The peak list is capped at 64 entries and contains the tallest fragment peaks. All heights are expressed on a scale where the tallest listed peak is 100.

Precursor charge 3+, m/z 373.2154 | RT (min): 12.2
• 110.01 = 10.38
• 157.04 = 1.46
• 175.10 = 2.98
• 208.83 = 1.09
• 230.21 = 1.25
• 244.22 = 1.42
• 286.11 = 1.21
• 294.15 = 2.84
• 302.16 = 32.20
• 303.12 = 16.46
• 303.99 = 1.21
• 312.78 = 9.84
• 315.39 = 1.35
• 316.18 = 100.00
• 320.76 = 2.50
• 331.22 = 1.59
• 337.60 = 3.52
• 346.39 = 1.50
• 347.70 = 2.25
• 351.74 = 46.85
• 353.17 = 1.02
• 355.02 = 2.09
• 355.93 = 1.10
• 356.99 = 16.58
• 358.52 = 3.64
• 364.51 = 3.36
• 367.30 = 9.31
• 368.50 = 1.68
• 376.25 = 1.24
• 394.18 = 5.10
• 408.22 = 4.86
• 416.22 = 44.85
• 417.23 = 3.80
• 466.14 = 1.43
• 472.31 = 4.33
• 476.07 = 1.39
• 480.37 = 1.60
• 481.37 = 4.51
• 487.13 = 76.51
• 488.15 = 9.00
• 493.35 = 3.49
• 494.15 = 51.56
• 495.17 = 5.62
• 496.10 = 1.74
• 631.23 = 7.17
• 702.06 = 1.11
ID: [TMT6plex]-TYHAIQR [0.99]
Mods: a TMT 6/10/11-plex tag on the N-terminus; Formula: C47[13C]4H81N14[15N]O13; Calculated mass: 1116.6243 Da; Precursor error: +0.1 ppm; Explained intensity: 77%; Bonds covered: 6 of 6; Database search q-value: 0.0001; From protein: ATP-dependent RNA helicase SUPV3L1, mitochondrial (Supv3l1, Q80YD1); Position in protein: 214-220; Organism: Mus musculus; Measured neutral mass: 1116.624 Da; Residues whose order the peaks leave open: none
Labelled peaks: {"y1": 175.10, "y3": 416.22, "y4": 487.13, "y5 2+": 312.78, "y6 2+": 394.18, "b2": 494.15, "b3": 631.23, "b3 2+": 316.18, "b4 2+": 351.74, "b5 2+": 408.22, "b6 2+": 472.31, "parent-H2O 3+": 367.30, "H immonium": 110.01, "y3 isotope": 417.23, "y4 isotope": 488.15, "b2 isotope": 495.17}

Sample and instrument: organism=Mus musculus. The study asks how loss of sacsin, the protein mutated in the inherited cerebellar ataxia ARSACS, causes cellular deficits. Sacsin knockout and wild type human SH-SY5Y cells and mouse primary cortical neurons were profiled by proteome, phosphoproteome, kinome and surfaceome analyses. The single run here is a TMT-multiplexed primary neuron proteome search result that combines both genotypes. The protein sample was treated with trypsin for digestion. Fragmentation method: CID. Expect fragment mass errors of up to 0.5 m/z.